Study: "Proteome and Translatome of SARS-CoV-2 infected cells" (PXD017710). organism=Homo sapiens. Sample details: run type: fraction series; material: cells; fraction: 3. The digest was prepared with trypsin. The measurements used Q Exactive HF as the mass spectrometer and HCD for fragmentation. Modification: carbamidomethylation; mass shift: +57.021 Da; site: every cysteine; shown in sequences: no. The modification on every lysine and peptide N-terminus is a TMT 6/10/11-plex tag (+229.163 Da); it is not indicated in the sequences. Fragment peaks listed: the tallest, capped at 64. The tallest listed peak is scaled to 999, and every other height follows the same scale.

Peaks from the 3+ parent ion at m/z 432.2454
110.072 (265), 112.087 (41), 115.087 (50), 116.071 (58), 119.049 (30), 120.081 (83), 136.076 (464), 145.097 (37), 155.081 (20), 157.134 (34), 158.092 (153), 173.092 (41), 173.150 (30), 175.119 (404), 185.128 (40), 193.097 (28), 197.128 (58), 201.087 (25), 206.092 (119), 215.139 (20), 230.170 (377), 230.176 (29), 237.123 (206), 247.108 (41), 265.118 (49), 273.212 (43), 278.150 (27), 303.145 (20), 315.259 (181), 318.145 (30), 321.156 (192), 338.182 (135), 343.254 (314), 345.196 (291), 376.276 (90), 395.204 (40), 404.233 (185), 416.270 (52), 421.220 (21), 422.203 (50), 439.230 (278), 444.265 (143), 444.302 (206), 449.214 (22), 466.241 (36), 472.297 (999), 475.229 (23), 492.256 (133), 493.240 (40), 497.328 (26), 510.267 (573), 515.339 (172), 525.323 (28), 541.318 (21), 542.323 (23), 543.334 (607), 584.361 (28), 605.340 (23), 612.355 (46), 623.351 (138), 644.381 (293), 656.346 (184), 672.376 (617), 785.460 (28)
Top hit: LEAEIATYR 99%
Modified residues: only the fixed ones
Calculated mass: 1293.7132 Da
Precursor error: +0.9 ppm
Intensity explained: 77%
Backbone bonds with an ion: 8 of 8
Protein: Keratin, type I cytoskeletal 18 (KRT18, P05783)
Residues: 373-381
Protein's organism: Homo sapiens
Residues whose order the peaks leave open: none
Explained peaks:
110.072 265 ?
112.087 41 immonium R-NH3
115.087 50 ?
116.071 58 ?
119.049 30 ?
120.081 83 ?
136.076 464 immonium Y
145.097 37 int. AT-CO
155.081 20 int. AT-H2O
157.134 34 int. IA-CO
158.092 153 y1-NH3
173.092 41 int. AT
173.150 30 ?
175.119 404 y1
185.128 40 int. IA
193.097 28 ?
197.128 58 ?
201.087 25 int. EA
206.092 119 ?
215.139 20 ?
230.170 377 tag ion
230.176 29 ?
237.123 206 int. TY-CO
247.108 41 int. TY-H2O
265.118 49 int. TY
273.212 43 ?
278.150 27 ?
303.145 20 ?
315.259 181 a1
318.145 30 ?
321.156 192 y2-NH3
338.182 135 y2
343.254 314 b1
345.196 291 ?
376.276 90 ?
395.204 40 ?
404.233 185 ?
416.270 52 ?
421.220 21 y3-H2O
422.203 50 y3-NH3
439.230 278 y3
444.265 143 ?
444.302 206 a2
449.214 22 ?
466.241 36 ?
472.297 999 b2
475.229 23 ?
492.256 133 y4-H2O
493.240 40 y4-NH3
497.328 26 ?
510.267 573 y4
515.339 172 a3
525.323 28 b3-H2O
541.318 21 ?
542.323 23 ?
543.334 607 b3
584.361 28 ?
605.340 23 y5-H2O
612.355 46 ?
623.351 138 y5
644.381 293 a4
656.346 184 ?
672.376 617 b4
785.460 28 b5